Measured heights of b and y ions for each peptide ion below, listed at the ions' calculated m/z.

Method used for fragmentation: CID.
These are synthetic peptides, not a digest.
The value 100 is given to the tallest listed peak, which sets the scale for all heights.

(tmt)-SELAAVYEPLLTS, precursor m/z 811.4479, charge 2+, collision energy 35
```
530.318  40 <y5>
559.329  2 <b3>
630.366  5 <b4>
659.361  21 <y6>
701.403  19 <b5>
800.472  30 <b6>
822.424  12 <y7>
921.493  9 <y8>
963.535  39 <b7>
992.530  2 <y9>
1092.578  100 <b8>
1302.714  11 <b10>
1415.798  4 <b11>
```

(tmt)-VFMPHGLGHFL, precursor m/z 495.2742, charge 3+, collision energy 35
```
279.170  11 <y2>
421.233  15 <b5^2>
439.238  4 <y8^2>
449.744  9 <b6^2>
473.251  2 <y4>
476.307  4 <b2>
506.286  3 <b7^2>
534.797  9 <b8^2>
586.335  1 <y5>
603.326  100 <b9^2>
607.348  17 <b3>
643.356  13 <y6>
676.860  6 <b10^2>
704.400  2 <b4>
780.415  2 <y7>
841.459  1 <b5>
1068.586  1 <b8>
```

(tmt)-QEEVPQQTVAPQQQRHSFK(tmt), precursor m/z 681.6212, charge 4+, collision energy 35
```
358.229  1 <b1>
376.276  3 <y1>
429.909  1 <y8^3>
452.272  1 <y5^2>
462.260  14 <y9^3>
485.939  12 <y10^3>
487.271  6 <b2>
516.301  4 <y6^2>
518.962  5 <y11^3>
523.344  3 <y2>
552.644  11 <y12^3>
580.330  5 <y7^2>
595.330  8 <y13^3>
610.376  5 <y3>
616.314  15 <b3>
638.017  6 <y14^3>
644.360  4 <y8^2>
692.886  52 <y9^2>
703.390  2 <y16^3>
705.370  3 <b16^3>
715.382  100 <b4>
728.405  89 <y10^2>
734.380  5 <b17^3>
746.404  2 <y17^3>
747.435  3 <y4>
777.939  29 <y11^2>
783.403  3 <b18^3>
789.419  4 <y18^3>
812.435  3 <b5>
828.463  31 <y12^2>
892.492  26 <y13^2>
940.494  10 <b6>
956.521  5 <y14^2>
1005.048  5 <y15^2>
1068.552  5 <b7>
1169.600  1 <b8>
1268.668  1 <b9>
1339.706  2 <b10>
```

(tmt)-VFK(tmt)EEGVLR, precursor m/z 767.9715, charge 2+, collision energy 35
```
288.203  4 <y2>
329.239  21 <b1>
387.271  1 <y3>
444.293  100 <y4>
476.307  8 <b2>
481.807  11 <b4^2>
530.322  5 <y7^2>
546.329  19 <b5^2>
573.336  83 <y5>
574.839  34 <b6^2>
603.856  28 <y8^2>
624.374  71 <b7^2>
680.916  89 <b8^2>
702.378  17 <y6>
833.565  22 <b3>
962.608  87 <b4>
1059.636  16 <y7>
1091.650  99 <b5>
1148.672  8 <b6>
1206.704  61 <y8>
1247.740  27 <b7>
1360.824  60 <b8>
```